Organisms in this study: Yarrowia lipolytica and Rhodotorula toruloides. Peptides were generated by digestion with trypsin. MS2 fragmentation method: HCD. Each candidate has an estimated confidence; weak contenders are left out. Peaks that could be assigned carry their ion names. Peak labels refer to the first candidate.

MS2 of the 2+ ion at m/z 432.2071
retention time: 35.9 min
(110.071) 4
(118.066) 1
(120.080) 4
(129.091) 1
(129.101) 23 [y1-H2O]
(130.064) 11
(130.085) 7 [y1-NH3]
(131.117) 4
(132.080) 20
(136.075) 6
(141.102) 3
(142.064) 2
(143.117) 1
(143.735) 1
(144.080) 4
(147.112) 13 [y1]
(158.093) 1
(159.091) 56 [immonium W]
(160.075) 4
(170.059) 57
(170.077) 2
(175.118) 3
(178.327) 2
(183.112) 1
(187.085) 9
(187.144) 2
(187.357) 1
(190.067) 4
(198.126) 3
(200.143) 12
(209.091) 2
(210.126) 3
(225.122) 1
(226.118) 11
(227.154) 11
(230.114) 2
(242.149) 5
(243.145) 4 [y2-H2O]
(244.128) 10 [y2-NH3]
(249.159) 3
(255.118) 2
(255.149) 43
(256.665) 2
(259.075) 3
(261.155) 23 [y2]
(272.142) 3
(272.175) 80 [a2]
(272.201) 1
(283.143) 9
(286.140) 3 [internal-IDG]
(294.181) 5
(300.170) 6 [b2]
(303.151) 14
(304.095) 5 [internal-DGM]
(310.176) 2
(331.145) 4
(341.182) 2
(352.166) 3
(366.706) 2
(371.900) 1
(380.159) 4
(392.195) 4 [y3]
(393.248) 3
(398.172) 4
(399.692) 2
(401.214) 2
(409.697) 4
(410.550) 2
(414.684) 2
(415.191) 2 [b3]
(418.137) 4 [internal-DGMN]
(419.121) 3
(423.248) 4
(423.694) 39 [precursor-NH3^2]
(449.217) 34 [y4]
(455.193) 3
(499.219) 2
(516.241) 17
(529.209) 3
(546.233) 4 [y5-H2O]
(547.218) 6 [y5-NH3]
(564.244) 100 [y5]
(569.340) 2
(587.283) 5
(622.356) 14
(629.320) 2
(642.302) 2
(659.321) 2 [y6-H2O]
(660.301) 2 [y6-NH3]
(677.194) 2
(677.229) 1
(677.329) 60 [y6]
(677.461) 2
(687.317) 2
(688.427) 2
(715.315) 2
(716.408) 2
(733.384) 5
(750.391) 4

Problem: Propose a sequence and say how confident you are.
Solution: WIDGMNK
P(correct): 99%

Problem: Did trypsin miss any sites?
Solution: No site was missed.

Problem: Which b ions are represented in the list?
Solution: b2 and b3.